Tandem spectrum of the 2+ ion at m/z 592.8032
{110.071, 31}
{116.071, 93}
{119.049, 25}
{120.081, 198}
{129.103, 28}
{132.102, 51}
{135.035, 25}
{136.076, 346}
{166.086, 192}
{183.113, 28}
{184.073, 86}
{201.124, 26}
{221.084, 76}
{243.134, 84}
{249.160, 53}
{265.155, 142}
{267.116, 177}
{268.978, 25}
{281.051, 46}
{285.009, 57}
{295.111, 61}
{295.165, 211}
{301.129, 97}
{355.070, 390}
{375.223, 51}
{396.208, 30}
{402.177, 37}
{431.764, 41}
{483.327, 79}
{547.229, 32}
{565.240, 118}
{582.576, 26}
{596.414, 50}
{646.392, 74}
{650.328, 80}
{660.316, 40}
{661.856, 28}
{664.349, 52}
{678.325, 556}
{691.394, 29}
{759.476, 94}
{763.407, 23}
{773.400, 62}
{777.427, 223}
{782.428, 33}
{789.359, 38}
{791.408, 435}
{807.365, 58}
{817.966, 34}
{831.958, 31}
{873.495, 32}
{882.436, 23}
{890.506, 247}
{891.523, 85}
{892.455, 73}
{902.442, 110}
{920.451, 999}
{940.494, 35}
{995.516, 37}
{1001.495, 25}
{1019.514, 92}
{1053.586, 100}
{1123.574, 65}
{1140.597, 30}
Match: HYTYILEVF [almost certain]
PTMs: none
Elemental formula: C59H81N11O15
Monoisotopic mass: 1183.5914 Da
Matched intensity: 55%
Bonds covered: 7 of 8
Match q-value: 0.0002
Protein: Cystine/glutamate transporter (SLC7A11, Q9UPY5)
Protein positions: 110-118
Neutral mass: 1183.592 Da
Peak assignments:
m/z 110.071: immonium H
m/z 120.081: immonium F
m/z 136.076: immonium Y
m/z 166.086: y1
m/z 243.134: internal-LE
m/z 265.155: y2
m/z 301.129: b2
m/z 396.208: b6²⁺
m/z 402.177: b3
m/z 547.229: b4-H2O
m/z 565.240: b4
m/z 650.328: a5
m/z 660.316: b5-H2O
m/z 678.325: b5
m/z 773.400: b6-H2O
m/z 791.408: b6
m/z 892.455: a7
m/z 902.442: b7-H2O
m/z 920.451: b7
m/z 1019.514: b8

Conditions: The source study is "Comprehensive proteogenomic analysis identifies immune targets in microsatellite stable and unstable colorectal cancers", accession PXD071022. Origin (species): Homo sapiens. Sample conditions: material: primary tumor tissue (large intestine); clinical group: colorectal adenocarcinoma; extract: HLA class I peptides (W6/32 immunoprecipitation). There was no protease digestion in this experiment. MS used: Orbitrap Ascend.